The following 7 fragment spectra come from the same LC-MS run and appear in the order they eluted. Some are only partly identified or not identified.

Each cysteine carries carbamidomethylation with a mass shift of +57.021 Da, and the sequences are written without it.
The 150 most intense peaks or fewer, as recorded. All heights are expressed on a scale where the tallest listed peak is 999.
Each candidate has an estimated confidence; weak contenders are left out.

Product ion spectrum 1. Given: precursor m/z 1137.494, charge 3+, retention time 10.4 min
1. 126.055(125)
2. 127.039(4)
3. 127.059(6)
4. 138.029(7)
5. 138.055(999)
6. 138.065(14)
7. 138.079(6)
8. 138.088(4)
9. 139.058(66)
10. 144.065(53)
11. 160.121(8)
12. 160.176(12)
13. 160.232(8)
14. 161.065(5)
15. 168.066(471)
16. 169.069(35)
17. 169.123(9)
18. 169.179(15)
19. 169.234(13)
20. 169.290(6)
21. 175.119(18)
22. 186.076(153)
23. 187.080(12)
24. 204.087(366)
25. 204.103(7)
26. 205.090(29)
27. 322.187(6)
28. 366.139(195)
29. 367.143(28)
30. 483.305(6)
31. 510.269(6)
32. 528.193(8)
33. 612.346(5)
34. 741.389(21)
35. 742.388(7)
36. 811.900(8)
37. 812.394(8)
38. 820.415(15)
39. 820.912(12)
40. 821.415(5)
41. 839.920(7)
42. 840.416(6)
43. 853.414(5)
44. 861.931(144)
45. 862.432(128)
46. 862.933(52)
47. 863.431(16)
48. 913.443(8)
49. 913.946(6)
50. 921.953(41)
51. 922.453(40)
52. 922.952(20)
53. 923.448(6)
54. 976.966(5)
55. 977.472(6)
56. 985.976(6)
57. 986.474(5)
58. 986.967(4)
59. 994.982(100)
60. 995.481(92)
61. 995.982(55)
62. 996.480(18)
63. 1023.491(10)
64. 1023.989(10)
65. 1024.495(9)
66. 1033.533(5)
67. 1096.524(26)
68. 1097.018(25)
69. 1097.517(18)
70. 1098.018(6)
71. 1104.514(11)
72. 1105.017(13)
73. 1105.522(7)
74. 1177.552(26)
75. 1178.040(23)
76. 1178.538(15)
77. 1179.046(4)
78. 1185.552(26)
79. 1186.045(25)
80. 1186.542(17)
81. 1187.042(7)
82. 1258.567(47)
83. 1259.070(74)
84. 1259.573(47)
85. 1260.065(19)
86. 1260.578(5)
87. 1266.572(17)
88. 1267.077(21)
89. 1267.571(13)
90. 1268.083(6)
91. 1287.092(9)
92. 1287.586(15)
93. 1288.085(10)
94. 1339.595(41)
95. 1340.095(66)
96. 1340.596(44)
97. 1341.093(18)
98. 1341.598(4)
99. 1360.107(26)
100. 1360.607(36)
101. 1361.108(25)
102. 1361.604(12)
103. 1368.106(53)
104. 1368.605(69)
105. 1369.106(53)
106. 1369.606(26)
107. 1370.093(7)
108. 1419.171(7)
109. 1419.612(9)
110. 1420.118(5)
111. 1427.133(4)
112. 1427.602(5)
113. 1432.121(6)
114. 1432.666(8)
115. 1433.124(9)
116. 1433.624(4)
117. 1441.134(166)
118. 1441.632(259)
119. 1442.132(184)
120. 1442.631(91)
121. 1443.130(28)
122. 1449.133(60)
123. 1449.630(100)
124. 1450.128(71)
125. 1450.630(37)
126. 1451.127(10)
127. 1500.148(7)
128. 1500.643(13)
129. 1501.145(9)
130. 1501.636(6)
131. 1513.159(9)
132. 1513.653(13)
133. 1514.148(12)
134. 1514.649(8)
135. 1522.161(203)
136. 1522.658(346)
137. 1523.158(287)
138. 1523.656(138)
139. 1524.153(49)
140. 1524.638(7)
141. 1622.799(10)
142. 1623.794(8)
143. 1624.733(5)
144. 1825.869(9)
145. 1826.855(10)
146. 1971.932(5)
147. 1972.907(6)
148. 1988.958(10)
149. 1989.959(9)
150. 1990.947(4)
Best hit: unassigned

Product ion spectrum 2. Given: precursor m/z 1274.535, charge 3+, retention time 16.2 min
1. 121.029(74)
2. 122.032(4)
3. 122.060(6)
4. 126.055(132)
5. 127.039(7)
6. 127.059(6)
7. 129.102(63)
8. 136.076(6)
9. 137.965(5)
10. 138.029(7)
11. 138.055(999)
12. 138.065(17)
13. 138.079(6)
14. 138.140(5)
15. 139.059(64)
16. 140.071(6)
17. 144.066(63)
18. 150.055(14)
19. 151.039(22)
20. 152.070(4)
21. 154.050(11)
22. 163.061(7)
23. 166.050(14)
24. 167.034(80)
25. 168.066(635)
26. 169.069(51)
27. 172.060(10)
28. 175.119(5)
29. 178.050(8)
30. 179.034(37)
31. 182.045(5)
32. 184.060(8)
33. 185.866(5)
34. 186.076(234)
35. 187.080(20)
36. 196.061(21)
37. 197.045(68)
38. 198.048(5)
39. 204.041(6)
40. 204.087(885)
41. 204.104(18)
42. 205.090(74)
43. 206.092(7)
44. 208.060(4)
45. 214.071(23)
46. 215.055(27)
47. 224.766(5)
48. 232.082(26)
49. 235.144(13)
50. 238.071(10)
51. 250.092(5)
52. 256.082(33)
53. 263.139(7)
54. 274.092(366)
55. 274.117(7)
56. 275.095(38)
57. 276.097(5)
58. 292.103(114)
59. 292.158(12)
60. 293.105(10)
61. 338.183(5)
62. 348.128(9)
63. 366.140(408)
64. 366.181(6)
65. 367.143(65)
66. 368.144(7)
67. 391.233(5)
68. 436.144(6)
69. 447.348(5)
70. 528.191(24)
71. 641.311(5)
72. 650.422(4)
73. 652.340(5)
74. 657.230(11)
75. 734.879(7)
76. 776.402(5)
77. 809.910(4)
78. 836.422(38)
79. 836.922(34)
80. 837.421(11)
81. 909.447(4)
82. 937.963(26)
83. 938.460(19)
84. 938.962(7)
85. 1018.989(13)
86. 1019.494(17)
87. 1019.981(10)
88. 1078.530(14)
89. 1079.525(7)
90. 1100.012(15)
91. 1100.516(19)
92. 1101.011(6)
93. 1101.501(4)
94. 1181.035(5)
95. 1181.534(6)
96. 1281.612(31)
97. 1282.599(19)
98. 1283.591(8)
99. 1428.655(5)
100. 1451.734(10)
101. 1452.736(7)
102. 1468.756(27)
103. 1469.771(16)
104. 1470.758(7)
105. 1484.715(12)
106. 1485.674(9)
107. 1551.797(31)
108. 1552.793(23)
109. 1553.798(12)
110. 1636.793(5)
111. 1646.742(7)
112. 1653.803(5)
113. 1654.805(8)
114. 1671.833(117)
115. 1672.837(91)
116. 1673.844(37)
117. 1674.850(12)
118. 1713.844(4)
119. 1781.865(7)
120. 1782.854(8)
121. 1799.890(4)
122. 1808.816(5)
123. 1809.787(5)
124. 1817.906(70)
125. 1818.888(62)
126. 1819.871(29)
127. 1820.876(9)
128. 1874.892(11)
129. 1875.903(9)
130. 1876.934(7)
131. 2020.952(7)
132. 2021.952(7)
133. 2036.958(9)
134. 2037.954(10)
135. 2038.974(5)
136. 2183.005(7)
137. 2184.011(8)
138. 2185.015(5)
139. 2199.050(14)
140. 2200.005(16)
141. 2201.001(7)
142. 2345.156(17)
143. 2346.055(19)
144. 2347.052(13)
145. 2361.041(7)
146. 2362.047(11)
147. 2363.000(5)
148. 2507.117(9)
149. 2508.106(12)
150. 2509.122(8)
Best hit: no reliable match

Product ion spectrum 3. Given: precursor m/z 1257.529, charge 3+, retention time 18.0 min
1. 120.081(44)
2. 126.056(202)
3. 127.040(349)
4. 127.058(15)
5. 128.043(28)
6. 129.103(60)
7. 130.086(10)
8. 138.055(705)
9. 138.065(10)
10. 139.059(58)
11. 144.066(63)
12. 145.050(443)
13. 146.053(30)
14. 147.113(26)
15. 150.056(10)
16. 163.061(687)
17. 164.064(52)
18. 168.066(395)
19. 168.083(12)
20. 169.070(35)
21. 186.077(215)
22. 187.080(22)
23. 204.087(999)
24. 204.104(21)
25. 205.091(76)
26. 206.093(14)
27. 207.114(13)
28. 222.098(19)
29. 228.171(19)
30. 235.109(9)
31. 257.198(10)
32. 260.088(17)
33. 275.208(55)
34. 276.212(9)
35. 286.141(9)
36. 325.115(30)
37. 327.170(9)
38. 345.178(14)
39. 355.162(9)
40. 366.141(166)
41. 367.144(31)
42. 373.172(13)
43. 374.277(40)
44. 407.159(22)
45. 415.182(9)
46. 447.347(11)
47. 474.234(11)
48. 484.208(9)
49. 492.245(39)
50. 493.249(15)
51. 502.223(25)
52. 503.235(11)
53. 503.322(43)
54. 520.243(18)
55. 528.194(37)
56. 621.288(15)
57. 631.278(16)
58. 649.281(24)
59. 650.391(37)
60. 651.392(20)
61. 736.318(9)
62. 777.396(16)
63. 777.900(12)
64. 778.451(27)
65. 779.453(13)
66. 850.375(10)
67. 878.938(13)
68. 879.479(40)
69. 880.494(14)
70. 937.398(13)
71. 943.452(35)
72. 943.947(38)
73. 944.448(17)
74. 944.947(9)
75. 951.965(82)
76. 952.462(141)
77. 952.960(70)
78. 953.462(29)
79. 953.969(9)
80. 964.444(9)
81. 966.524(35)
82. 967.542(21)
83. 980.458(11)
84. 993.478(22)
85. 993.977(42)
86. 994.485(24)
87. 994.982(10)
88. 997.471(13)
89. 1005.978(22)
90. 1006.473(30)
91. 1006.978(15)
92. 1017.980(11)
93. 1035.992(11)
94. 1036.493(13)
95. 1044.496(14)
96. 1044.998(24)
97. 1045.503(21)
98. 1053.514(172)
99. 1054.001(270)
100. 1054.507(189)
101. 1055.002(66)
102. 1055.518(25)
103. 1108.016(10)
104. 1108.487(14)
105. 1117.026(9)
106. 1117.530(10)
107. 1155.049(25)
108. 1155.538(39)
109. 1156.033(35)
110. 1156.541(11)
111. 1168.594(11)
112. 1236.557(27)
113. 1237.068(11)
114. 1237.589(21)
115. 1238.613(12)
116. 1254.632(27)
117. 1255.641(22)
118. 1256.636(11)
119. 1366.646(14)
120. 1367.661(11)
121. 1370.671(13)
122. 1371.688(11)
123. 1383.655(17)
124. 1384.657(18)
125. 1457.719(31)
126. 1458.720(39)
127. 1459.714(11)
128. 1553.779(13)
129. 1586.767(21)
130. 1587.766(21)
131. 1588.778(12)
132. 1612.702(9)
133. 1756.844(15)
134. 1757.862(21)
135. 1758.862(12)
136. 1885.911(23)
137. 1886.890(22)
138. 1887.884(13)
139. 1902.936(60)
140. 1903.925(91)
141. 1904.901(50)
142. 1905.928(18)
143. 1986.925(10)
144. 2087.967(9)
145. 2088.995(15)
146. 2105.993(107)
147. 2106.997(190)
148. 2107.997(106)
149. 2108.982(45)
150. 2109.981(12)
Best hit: FSDGLESNSSTQFEVKK, glycosylated (about 1867 Da of glycan, composition uncertain), taking the precursor as the M+1 isotope peak (prob. 0.90)
Marked peaks: 120.081 [imm. F], 129.103 [y1-H2O], 130.086 [y1-NH3], 138.055 [HexNAc fragment], 139.059 [HexNAc fragment iso1], 144.066 [HexNAc fragment], 147.113 [y1], 168.066 [HexNAc-2H2O], 169.070 [HexNAc-2H2O iso1], 186.077 [HexNAc-H2O], 187.080 [HexNAc-H2O iso1], 204.087 [HexNAc], 205.091 [HexNAc iso1], 206.093 [HexNAc iso2], 207.114 [a2], 228.171 [internal VK], 257.198 [y2-H2O], 260.088 [internal SDG], 275.208 [y2], 276.212 [y2 iso1], 286.141 [internal DGL], 366.141 [HexHexNAc], 367.144 [HexHexNAc iso1], 373.172 [internal SDGL], 374.277 [y3], 407.159 [b4], 415.182 [internal DGLE], 492.245 [a5], 493.249 [a5 iso1], 502.223 [b5-H2O], 503.322 [y4], 520.243 [b5], 528.194 [Hex2HexNAc], 621.288 [a6], 631.278 [b6-H2O], 649.281 [b6], 650.391 [y5], 651.392 [y5 iso1], 777.396 [y14++], 777.900 [y14++ iso1], 778.451 [y6], 779.453 [y6 iso1], 879.479 [y7], 937.398 [b9], 951.965 [Y0++], 952.462 [Y0++ iso1], 952.960 [Y0++ iso2], 953.462 [Y0++ iso3], 966.524 [y8], 1053.514 [Y1++], 1155.049 [Y2++], 1237.589 [y11-NH3], 1254.632 [y11], 1255.641 [y11 iso1], 1256.636 [y11 iso2], 1366.646 [y12-NH3], 1367.661 [y12-NH3 iso1], 1383.655 [y12], 1384.657 [y12 iso1], 1553.779 [y14], 1902.936 [Y0], 1903.925 [Y0 iso1], 2105.993 [Y1], 2106.997 [Y1 iso1], 2107.997 [Y1 iso2]

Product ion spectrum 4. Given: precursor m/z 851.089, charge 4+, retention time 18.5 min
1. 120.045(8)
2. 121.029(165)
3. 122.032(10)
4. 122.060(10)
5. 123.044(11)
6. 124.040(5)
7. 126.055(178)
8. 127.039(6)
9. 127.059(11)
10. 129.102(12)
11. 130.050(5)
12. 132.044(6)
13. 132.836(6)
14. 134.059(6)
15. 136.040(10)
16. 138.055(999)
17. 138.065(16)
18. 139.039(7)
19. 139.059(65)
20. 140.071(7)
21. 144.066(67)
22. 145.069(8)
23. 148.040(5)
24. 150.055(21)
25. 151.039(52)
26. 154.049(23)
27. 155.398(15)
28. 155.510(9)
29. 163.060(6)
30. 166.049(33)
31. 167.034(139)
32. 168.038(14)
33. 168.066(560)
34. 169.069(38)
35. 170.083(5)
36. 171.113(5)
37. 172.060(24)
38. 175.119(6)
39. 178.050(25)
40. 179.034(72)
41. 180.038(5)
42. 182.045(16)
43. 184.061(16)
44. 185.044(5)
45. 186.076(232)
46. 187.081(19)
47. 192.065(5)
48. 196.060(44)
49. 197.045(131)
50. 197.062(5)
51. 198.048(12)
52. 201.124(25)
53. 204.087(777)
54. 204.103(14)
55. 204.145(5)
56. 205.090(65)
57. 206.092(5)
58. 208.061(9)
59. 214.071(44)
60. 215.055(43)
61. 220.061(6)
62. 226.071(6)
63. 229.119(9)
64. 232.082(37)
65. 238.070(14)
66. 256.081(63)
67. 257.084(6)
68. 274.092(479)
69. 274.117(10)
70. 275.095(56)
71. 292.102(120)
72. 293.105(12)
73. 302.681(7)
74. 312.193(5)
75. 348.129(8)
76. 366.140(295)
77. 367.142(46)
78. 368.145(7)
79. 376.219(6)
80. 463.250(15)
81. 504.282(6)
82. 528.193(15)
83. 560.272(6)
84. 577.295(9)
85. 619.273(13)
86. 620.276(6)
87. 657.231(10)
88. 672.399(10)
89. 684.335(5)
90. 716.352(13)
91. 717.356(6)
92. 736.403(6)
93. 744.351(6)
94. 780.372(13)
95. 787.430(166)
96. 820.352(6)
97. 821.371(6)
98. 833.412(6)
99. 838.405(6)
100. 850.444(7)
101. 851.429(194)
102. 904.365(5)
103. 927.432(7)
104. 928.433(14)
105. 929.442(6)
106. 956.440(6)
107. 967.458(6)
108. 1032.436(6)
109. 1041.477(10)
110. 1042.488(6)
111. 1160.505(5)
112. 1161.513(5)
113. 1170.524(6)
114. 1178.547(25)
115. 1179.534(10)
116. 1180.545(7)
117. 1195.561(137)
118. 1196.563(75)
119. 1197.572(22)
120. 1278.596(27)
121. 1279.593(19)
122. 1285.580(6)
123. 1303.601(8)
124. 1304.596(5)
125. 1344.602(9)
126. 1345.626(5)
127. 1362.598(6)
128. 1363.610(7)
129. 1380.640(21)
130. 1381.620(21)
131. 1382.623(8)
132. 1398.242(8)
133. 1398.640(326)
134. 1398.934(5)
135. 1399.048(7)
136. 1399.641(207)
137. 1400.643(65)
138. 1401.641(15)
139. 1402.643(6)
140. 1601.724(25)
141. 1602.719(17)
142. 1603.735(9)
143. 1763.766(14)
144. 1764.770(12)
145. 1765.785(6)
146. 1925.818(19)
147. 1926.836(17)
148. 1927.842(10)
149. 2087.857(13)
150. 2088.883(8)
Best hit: DIENFN(HexNAc4Hex5NeuAc2)STQK selected as M+1 (prob. 0.90)
Marked peaks: 129.102 [y1-H2O], 138.055 [HexNAc fragment], 139.059 [HexNAc fragment iso1], 144.066 [HexNAc fragment], 145.069 [HexNAc fragment iso1], 168.066 [HexNAc-2H2O], 169.069 [HexNAc-2H2O iso1], 186.076 [HexNAc-H2O], 187.081 [HexNAc-H2O iso1], 201.124 [a2], 204.087 [HexNAc], 205.090 [HexNAc iso1], 206.092 [HexNAc iso2], 274.092 [NeuAc-H2O], 275.095 [NeuAc-H2O iso1], 292.102 [NeuAc], 293.105 [NeuAc iso1], 366.140 [HexHexNAc], 367.142 [HexHexNAc iso1], 368.145 [HexHexNAc iso2], 463.250 [y4], 528.193 [Hex2HexNAc], 619.273 [b5], 620.276 [b5 iso1], 657.231 [HexHexNAcNeuAc], 1195.561 [Y0], 1196.563 [Y0 iso1], 1197.572 [Y0 iso2], 1398.640 [Y1], 1399.641 [Y1 iso1], 1400.643 [Y1 iso2], 1401.641 [Y1 iso3], 1601.724 [Y2], 1602.719 [Y2 iso1], 1603.735 [Y2 iso2], 1763.766 [Y3], 1764.770 [Y3 iso1], 1765.785 [Y3 iso2], 1925.818 [Y4], 1926.836 [Y4 iso1], 1927.842 [Y4 iso2], 2087.857 [Y5]

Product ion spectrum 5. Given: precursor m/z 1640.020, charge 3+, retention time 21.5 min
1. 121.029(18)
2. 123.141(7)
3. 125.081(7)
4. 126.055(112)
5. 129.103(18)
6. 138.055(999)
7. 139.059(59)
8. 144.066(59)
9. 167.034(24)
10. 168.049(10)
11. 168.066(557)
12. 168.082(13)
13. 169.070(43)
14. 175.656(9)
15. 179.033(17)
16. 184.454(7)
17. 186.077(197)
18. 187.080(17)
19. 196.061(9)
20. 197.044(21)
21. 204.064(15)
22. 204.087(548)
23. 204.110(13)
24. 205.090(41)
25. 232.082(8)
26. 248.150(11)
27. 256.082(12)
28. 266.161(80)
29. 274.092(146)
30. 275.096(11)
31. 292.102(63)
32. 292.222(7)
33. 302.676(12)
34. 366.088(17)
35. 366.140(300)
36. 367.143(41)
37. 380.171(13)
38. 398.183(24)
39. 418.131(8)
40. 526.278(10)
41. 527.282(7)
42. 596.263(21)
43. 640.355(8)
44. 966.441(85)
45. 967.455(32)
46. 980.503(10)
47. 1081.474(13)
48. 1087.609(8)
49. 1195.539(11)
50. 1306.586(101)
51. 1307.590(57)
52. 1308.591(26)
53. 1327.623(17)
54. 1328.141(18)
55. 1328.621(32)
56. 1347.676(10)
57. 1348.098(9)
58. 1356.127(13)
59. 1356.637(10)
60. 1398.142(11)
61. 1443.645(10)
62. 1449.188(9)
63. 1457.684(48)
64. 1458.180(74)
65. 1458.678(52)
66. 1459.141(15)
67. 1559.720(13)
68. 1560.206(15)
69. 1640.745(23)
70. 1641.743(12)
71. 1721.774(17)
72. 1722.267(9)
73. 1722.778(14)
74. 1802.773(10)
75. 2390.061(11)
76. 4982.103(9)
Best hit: unknown

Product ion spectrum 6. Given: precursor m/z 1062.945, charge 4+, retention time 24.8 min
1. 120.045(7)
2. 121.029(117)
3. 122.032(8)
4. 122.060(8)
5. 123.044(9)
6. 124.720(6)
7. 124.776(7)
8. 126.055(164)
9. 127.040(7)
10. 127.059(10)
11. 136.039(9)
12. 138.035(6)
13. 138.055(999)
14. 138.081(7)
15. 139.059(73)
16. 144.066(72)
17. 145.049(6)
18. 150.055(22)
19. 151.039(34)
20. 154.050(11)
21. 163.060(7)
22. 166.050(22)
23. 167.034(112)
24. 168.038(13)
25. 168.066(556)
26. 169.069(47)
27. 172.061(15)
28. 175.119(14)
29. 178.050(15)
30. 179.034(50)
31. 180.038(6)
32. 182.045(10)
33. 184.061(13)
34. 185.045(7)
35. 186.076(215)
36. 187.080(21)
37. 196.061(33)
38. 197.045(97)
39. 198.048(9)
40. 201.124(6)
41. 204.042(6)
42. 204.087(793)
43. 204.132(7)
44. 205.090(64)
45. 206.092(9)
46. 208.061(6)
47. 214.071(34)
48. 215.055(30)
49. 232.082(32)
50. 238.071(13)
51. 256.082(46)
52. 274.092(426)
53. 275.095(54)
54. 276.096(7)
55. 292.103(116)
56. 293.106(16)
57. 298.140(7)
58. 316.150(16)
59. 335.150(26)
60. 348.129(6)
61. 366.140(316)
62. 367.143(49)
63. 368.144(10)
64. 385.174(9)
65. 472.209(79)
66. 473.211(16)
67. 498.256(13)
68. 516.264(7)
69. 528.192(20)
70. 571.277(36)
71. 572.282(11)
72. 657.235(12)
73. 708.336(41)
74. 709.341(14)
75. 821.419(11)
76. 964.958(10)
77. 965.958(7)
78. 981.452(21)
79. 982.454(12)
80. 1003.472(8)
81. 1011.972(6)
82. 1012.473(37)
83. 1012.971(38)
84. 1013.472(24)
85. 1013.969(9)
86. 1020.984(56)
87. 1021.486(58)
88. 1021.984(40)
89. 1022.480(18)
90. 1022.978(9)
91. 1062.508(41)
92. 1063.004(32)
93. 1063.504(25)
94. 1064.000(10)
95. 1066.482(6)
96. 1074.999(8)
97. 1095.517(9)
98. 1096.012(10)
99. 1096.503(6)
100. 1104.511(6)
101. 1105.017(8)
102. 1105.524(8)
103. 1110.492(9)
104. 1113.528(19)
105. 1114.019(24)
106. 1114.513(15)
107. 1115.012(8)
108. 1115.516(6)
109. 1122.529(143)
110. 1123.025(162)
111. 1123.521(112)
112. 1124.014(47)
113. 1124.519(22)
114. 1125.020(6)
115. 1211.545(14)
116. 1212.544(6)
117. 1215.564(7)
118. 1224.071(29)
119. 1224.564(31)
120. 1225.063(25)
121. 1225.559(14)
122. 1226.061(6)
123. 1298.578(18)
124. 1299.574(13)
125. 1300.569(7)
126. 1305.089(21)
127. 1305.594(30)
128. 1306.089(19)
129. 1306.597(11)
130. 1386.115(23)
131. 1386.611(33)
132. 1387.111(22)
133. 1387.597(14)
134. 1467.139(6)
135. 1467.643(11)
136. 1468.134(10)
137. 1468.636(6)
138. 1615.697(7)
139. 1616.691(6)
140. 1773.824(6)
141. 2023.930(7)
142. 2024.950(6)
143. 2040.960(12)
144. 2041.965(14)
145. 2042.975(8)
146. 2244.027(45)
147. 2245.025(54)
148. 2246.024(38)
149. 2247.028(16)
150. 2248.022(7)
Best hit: LSDLSINSTECLHVHCR, glycosylated (about 2206 Da of glycan, composition uncertain), taking the precursor as the M+2 isotope peak (prob. 0.90)
Marked peaks: 138.055 [HexNAc fragment], 139.059 [HexNAc fragment iso1], 144.066 [HexNAc fragment], 168.066 [HexNAc-2H2O], 169.069 [HexNAc-2H2O iso1], 175.119 [y1], 186.076 [HexNAc-H2O], 187.080 [HexNAc-H2O iso1], 201.124 [internal LS], 204.087 [HexNAc], 205.090 [HexNAc iso1], 206.092 [HexNAc iso2], 274.092 [NeuAc-H2O], 275.095 [NeuAc-H2O iso1], 276.096 [NeuAc-H2O iso2], 292.103 [NeuAc], 293.106 [NeuAc iso1], 316.150 [b3], 335.150 [y2], 366.140 [HexHexNAc], 367.143 [HexHexNAc iso1], 368.144 [HexHexNAc iso2], 472.209 [y3], 473.211 [y3 iso1], 498.256 [b5-H2O], 528.192 [Hex2HexNAc], 571.277 [y4], 572.282 [y4 iso1], 657.235 [HexHexNAcNeuAc], 708.336 [y5], 709.341 [y5 iso1], 821.419 [y6], 981.452 [y7], 982.454 [y7 iso1], 1020.984 [Y0++], 1021.486 [Y0++ iso1], 1021.984 [Y0++ iso2], 1022.480 [Y0++ iso3], 1122.529 [Y1++], 1123.025 [Y1++ iso1], 1123.521 [Y1++ iso2], 1124.014 [Y1++ iso3], 1211.545 [y9], 1212.544 [y9 iso1], 1224.071 [Y2++], 1224.564 [Y2++ iso1], 1225.063 [Y2++ iso2], 1225.559 [Y2++ iso3], 1298.578 [y10], 1299.574 [y10 iso1], 1300.569 [y10 iso2], 1305.089 [Y3++], 1305.594 [Y3++ iso1], 1306.089 [Y3++ iso2], 1306.597 [Y3++ iso3], 1386.115 [Y4++], 1386.611 [Y4++ iso1], 1387.111 [Y4++ iso2], 2040.960 [Y0], 2041.965 [Y0 iso1], 2042.975 [Y0 iso2], 2244.027 [Y1], 2245.025 [Y1 iso1], 2246.024 [Y1 iso2], 2247.028 [Y1 iso3]

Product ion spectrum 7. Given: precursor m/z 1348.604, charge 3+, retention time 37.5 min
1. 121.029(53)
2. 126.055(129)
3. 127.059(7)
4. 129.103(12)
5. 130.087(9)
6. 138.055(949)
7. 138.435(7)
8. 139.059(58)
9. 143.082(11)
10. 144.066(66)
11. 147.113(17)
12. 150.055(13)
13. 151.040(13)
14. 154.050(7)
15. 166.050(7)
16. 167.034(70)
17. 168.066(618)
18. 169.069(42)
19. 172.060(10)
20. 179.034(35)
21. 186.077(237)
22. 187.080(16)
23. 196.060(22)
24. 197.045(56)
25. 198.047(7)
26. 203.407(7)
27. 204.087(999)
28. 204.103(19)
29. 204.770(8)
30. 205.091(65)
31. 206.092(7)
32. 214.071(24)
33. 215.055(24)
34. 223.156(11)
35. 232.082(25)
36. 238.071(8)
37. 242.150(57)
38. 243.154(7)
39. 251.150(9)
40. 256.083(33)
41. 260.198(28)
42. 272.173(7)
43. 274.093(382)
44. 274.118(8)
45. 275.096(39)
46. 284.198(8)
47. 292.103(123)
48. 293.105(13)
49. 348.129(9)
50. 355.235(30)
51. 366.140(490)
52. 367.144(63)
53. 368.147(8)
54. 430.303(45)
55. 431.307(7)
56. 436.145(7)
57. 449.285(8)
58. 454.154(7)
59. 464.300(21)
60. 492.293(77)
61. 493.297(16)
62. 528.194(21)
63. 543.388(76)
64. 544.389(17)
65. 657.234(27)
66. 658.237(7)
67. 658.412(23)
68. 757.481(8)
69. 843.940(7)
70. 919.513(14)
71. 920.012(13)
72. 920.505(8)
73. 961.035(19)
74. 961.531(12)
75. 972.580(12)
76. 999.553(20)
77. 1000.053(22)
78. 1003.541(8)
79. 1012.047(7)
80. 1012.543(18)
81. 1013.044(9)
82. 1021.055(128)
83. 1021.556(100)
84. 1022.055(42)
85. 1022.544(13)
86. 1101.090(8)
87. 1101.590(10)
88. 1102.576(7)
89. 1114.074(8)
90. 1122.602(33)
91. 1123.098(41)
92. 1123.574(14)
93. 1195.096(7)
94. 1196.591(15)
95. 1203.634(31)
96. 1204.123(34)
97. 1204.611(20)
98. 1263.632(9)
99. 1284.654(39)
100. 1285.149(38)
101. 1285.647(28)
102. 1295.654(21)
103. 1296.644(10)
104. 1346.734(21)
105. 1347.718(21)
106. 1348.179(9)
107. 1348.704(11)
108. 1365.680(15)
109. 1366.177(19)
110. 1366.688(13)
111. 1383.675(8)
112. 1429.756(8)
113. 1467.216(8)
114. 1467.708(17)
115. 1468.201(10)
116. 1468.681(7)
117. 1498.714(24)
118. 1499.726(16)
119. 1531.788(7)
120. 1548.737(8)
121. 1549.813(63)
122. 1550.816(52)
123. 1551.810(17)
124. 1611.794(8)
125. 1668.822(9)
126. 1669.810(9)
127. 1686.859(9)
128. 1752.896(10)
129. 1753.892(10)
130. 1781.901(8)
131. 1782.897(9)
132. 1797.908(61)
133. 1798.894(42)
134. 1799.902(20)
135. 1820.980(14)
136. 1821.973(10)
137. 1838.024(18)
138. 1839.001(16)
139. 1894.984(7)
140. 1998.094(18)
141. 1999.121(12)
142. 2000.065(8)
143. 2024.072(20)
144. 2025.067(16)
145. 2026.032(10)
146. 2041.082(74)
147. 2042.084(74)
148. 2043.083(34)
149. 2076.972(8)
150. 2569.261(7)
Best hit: none found

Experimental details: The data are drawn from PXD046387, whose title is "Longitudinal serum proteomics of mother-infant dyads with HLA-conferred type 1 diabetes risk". Organism(s): Homo sapiens. Serum proteomes were profiled longitudinally in mother-infant dyads with HLA-conferred type 1 diabetes susceptibility, where infants were weaned to extensively hydrolyzed or regular infant formula. Maternal samples were taken in pregnancy, at delivery and postpartum, and infant samples from cord blood onward, to study feeding effects, dyad correlations and perinatal and age-related changes. Recorded for this sample: material: serum; clinical group: HLA-conferred type 1 diabetes risk; time: time of delivery. Protein cleavage by trypsin. The spectra come from Q Exactive HF, and fragmentation was by HCD.